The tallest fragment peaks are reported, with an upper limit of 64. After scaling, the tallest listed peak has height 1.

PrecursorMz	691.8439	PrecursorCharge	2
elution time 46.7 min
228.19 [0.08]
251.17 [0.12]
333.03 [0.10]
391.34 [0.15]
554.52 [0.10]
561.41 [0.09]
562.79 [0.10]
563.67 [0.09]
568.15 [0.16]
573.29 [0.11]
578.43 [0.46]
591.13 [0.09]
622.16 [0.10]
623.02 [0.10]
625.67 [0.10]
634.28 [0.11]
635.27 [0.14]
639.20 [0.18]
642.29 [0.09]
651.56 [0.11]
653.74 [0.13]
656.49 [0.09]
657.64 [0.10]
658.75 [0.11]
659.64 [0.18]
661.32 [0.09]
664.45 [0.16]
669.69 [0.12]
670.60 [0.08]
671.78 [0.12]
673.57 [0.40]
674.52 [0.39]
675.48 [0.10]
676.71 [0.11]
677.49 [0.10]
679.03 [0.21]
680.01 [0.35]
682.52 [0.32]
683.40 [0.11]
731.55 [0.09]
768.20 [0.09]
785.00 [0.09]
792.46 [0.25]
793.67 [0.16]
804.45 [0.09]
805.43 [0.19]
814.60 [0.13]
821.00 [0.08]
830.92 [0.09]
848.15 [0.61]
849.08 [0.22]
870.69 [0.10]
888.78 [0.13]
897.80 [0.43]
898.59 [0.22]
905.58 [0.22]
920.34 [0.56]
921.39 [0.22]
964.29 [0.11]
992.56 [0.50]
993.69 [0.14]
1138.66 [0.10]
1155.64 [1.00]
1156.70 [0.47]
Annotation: 792.46: y7, 905.58: y8 +L, 992.56: y9 +S, 1155.64: y10 +Y, 578.43: y10(2+), 228.19: b2 +NI, 391.34: b3 +Y, 573.29: b5-H2O, 682.52: precursor-H2O(2+), 993.69: y9 M+1, 1156.70: y10 M+1
Match: NIYSLDNSSIEK
Probability: 99%
Other contenders: none in contention
PTMs: none
Chemical formula: C59H95N15O23
Precursor mass error: +0.5 ppm
Explained intensity: 31%
Bond coverage: 4 of 11
Protein: Nicotinate-nucleotide--dimethylbenzimidazole phosphoribosyltransferase (cobT, Q180T6)
Protein positions: 10-21
Neutral mass: 1381.673 Da
Residues whose order the peaks leave open: N1-I2, D6-K12

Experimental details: Source organism: Clostridioides difficile 050-P50-2011. Conditions of this sample: material: cells (cytoplasmic proteome); genotype: wild type; treatment: low iron; dose: 0.2 µM iron; time: exponential growth phase; medium: Clostridium difficile minimal medium (CDMM). The peptides result from digestion with trypsin. MS2 spectra: CID, acquired on LTQ Orbitrap Elite. Fragments were measured at unit resolution, so match them within 0.5 m/z.